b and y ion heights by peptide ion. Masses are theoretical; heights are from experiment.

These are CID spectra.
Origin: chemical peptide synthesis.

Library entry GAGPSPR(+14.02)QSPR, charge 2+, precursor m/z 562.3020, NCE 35
[175.119 16.0] "y1"
[186.087 4.0] "b3"
[272.172 15.0] "y2"
[329.193 6.0] "y5²⁺"
[359.204 32.0] "y3"
[370.172 21.0] "b5"
[377.720 18.0] "y6²⁺"
[421.236 5.0] "y7²⁺"
[426.720 5.0] "b9²⁺"
[467.225 11.0] "b6"
[469.762 43.0] "y8²⁺"
[475.246 12.0] "b10²⁺"
[487.262 48.0] "y4"
[498.273 17.0] "y9²⁺"
[533.791 100.0] "y10²⁺"
[637.342 15.0] "b7"
[657.379 6.0] "y5"
[754.432 13.0] "y6"
[765.400 26.0] "b8"
[852.432 37.0] "b9"
[938.517 2.0] "y8"
[949.485 11.0] "b10"

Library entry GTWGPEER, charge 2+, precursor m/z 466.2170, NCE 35
[159.076 10.0] "b2"
[304.162 2.0] "y2"
[345.156 3.0] "b3"
[387.182 100.0] "y6²⁺"
[402.177 16.0] "b4"
[530.257 33.0] "y4"
[587.278 45.0] "y5"
[757.315 1.0] "b7"
[773.358 12.0] "y6"

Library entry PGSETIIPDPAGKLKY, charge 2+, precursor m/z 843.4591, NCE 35
[310.176 3.0] "y2"
[371.156 12.0] "b4"
[423.260 3.0] "y3"
[472.204 4.0] "b5"
[551.355 2.0] "y4"
[585.288 21.0] "b6"
[608.377 4.0] "y5"
[632.333 1.0] "b13²⁺"
[679.414 11.0] "y6"
[688.875 4.0] "b14²⁺"
[698.372 41.0] "b7"
[722.906 2.0] "y13²⁺"
[752.922 57.0] "b15²⁺"
[766.422 4.0] "y14²⁺"
[776.466 100.0] "y7"
[794.933 13.0] "y15²⁺"
[795.425 7.0] "b8"
[891.493 4.0] "y8"
[910.452 44.0] "b9"
[988.546 100.0] "y9"
[1078.542 3.0] "b11"
[1101.630 38.0] "y10"
[1135.563 2.0] "b12"
[1214.714 9.0] "y11"
[1263.658 6.0] "b13"
[1315.762 7.0] "y12"
[1376.742 8.0] "b14"

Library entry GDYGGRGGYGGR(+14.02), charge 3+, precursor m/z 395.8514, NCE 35
[173.056 10.0] "b2"
[233.624 3.0] "y4²⁺"
[246.156 2.0] "y2"
[290.646 2.0] "y6²⁺"
[303.178 14.0] "y3"
[336.119 11.0] "b3"
[360.657 3.0] "b8²⁺"
[368.696 3.0] "y7²⁺"
[397.207 13.0] "y8²⁺"
[425.718 72.0] "y9²⁺"
[442.188 5.0] "b9²⁺"
[466.241 4.0] "y4"
[507.249 100.0] "y10²⁺"
[523.262 1.0] "y5"
[580.284 3.0] "y6"

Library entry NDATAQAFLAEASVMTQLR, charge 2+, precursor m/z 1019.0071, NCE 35
[288.203 3.0] "y2"
[402.162 3.0] "b4"
[416.262 9.0] "y3"
[473.199 4.0] "b5"
[517.309 34.0] "y4"
[601.258 29.0] "b6"
[609.829 1.0] "y11²⁺"
[648.350 85.0] "y5"
[672.295 17.0] "b7"
[718.882 9.0] "y13²⁺"
[747.418 41.0] "y6"
[782.911 4.0] "y14²⁺"
[818.430 3.0] "y15²⁺"
[819.363 19.0] "b8"
[834.450 73.0] "y7"
[868.954 2.0] "y16²⁺"
[904.472 8.0] "y17²⁺"
[905.487 63.0] "y8"
[932.447 33.0] "b9"
[961.986 10.0] "y18²⁺"
[1003.484 28.0] "b10"
[1034.530 75.0] "y9"
[1105.567 100.0] "y10"
[1132.527 26.0] "b11"
[1203.564 41.0] "b12"
[1218.651 54.0] "y11"
[1290.596 42.0] "b13"
[1365.719 48.0] "y12"
[1389.664 43.0] "b14"
[1436.757 47.0] "y13"
[1520.705 16.0] "b15"
[1564.815 21.0] "y14"
[1621.753 11.0] "b16"
[1635.852 11.0] "y15"
[1736.900 3.0] "y16"
[1749.811 7.0] "b17"
[1862.895 9.0] "b18"

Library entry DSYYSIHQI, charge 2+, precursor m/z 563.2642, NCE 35
[203.066 6.0] "b2"
[260.160 4.0] "y2"
[299.171 4.0] "y5²⁺"
[366.130 27.0] "b3"
[380.703 4.0] "y6²⁺"
[397.219 63.0] "y3"
[462.235 51.0] "y7²⁺"
[497.717 7.0] "b8²⁺"
[505.751 4.0] "y8²⁺"
[510.303 29.0] "y4"
[529.193 33.0] "b4"
[597.336 100.0] "y5"
[616.225 13.0] "b5"
[729.309 11.0] "b6"
[760.399 92.0] "y6"
[866.368 7.0] "b7"
[923.462 25.0] "y7"
[994.427 6.0] "b8"

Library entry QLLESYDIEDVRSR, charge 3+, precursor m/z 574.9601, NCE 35
[259.164 10.3] "y4²⁺"
[437.741 20.7] "y7²⁺"
[495.254 24.1] "y8²⁺"
[620.302 100.0] "y10²⁺"
[684.823 65.5] "y11²⁺"
[741.365 44.8] "y12²⁺"

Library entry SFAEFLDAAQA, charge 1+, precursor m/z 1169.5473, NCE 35
[582.256 2.0] "b5"
[588.299 2.0] "y6"
[695.340 8.0] "b6"
[735.367 3.0] "y7"
[810.367 13.0] "b7"
[864.410 3.0] "y8"
[881.404 37.0] "b8"
[935.447 4.0] "y9"
[952.441 100.0] "b9"
[1080.500 68.0] "b10"